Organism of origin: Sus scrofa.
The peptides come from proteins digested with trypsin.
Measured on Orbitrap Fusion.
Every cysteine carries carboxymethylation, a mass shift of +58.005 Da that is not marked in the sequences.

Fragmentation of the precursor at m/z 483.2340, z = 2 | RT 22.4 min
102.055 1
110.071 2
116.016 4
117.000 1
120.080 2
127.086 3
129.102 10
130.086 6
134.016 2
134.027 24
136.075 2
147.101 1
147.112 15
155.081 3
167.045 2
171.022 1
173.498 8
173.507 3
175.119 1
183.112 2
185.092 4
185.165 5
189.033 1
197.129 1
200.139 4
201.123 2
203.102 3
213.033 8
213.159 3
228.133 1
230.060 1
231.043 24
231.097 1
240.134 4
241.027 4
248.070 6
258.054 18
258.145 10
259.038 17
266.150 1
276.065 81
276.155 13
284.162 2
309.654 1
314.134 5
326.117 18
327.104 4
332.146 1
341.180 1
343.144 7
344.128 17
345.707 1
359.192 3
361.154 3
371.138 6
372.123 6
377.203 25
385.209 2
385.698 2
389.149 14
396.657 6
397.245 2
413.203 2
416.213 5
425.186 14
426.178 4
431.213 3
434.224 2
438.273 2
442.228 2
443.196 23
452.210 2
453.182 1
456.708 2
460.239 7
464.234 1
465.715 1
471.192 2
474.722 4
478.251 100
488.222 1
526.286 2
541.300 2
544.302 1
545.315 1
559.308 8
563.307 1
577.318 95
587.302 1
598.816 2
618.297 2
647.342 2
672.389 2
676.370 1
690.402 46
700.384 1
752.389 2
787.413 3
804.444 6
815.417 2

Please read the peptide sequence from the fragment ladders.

The precursor ion at m/z 483.2340 carries charge 2+, so its neutral mass is 964.453 Da.

Series: y; read from: C-terminus; start: water plus a proton (19.018):
y1 147.112: +128.094 = K
y2 276.155: +129.043 = E
y3 377.203: +101.048 = T
y4 478.251: +101.048 = T
y5 577.318: +99.067 = V
y6 690.402: +113.084 = L/I
y7 804.444: +114.042 = N
Remainder from the last y ion to MH+: 161.02 = C(+58.01)

With a proton (1.007) as the starting point, the b ladder from the N-terminus reads:
b2 276.065: +275.058 = maybe C(+58.01) + N; order not shown
b3 389.149: +113.084 = L/I
b4 488.222: +99.073 = V

Peptide match CNIVTTEK; calc. mass 964.454 Da. These steps cannot tell L from I.

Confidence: almost certain, 99%
Fragment matches: imm(E) = 102.06, y1-H2O = 129.10, y1-NH3 = 130.09, a1 = 134.03, y1 = 147.11, int. VT-H2O = 183.11, int. TT-H2O = 185.09, int. IV-CO = 185.17, int. NI-CO = 200.14, int. VT = 201.12, int. TT = 203.10, int. IV = 213.16, int. NI = 228.13, int. TE = 231.10, a2 = 248.07, b2-H2O = 258.05, y2-H2O = 258.15, b2-NH3 = 259.04, b2 = 276.07, y2 = 276.16, int. TTE-H2O = 314.13, int. TTE = 332.15, y6(2+) = 345.71, y3-H2O = 359.19, a3 = 361.15, b3-H2O = 371.14, b3-NH3 = 372.12, y3 = 377.20, b3 = 389.15, int. VTTE = 431.21, y4-H2O = 460.24, b4-NH3 = 471.19, precursor-NH3(2+) = 474.72, y4 = 478.25, b4 = 488.22, y5-H2O = 559.31, y5 = 577.32, y6-H2O = 672.39, y6 = 690.40, y7-NH3 = 787.41, y7 = 804.44